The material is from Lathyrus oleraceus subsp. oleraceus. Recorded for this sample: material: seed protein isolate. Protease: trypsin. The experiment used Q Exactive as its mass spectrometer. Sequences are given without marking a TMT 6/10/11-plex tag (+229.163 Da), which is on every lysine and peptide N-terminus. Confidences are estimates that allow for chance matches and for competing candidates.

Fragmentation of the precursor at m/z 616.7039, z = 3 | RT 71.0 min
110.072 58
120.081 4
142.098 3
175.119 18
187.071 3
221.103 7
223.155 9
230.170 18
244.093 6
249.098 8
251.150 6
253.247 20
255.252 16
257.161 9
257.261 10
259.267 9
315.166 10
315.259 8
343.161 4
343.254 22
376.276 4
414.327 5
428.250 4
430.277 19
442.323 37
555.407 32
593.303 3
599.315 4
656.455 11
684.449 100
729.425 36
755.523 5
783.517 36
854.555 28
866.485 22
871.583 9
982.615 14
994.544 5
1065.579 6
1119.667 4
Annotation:
110.072,immonium H
175.119,y1
187.071,int GE
223.155,int HL-28
230.170,intact tag
244.093,int GEG
251.150,int HL
257.161,y2-17
315.259,a1
343.161,int GEGV
343.254,b1
414.327,a2
430.277,y4
442.323,b2
555.407,b3
599.315,y6-17
656.455,a4
684.449,b4
729.425,y7
755.523,a5
783.517,b5
854.555,b6
866.485,y8
982.615,b7
994.544,y9
1065.579,y10
1119.667,b8
Best hit: LVLEVAQHLGEGVVR
How sure: 99%
Other possibilities: none
Mods: only the fixed ones
Elemental formula: C80[13C]4H143N22[15N]O23
Theoretical neutral mass: 1847.0832 Da
Mass error: +3.6 ppm
Source protein: ATP synthase subunit beta (KIW84_065960, A0A9D4WEE2)
Residues: 134-148
Neutral mass: 1847.090 Da
Order taken from the database: L9-E11, G12-V14